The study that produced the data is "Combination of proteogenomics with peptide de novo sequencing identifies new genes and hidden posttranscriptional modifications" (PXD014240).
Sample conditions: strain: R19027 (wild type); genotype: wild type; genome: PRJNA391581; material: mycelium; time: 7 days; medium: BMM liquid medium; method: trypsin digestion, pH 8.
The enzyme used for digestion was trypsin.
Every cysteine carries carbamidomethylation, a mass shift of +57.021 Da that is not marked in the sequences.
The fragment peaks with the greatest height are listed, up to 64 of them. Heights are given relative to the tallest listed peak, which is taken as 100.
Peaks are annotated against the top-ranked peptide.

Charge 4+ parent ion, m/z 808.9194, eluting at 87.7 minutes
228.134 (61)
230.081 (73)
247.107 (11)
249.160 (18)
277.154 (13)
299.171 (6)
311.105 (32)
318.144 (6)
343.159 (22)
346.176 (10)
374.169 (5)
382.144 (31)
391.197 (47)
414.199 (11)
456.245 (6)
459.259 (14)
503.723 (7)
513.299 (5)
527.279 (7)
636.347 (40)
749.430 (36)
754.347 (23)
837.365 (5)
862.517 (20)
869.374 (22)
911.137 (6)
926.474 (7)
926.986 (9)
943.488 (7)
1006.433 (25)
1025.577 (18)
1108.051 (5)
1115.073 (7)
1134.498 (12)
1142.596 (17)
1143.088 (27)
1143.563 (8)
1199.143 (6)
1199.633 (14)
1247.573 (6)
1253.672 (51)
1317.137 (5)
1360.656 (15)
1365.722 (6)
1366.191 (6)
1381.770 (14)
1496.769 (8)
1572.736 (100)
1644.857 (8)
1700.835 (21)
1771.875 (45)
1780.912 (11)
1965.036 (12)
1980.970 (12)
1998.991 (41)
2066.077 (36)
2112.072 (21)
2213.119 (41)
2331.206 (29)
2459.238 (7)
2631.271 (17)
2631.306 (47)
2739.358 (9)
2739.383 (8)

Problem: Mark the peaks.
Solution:
636.35 → y5+
749.43 → y6+
862.52 → y7+
1025.58 → y8+
513.30 → y8++
1253.67 → y10+
1381.77 → y11+
1496.77 → y12+
1780.91 → y14+
926.47 → y15++
1965.04 → y16+
2066.08 → y17+
1115.07 → y18++
228.13 → b2+
391.20 → b3+
374.17 → b3-NH3+

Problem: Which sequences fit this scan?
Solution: LNYLVGDQTYTIAHFDKPMYILGYLQR [99%]
Probably co-isolated: YM[+15.9949]ALNDLLATLNIAKPDLLQHDYNTSNR, charge 4, m/z 809.16; its peaks: b2+ 311.11, b3+ 382.14, y6+ 754.35, y7+ 869.37, y8+ 1006.43, y9+ 1134.50, y10+ 1247.57, y11+ 1360.66, y13+ 1572.74, y14+ 1700.84, y15+ 1771.88, y17+ 1998.99, y18+ 2112.07, y19+ 2213.12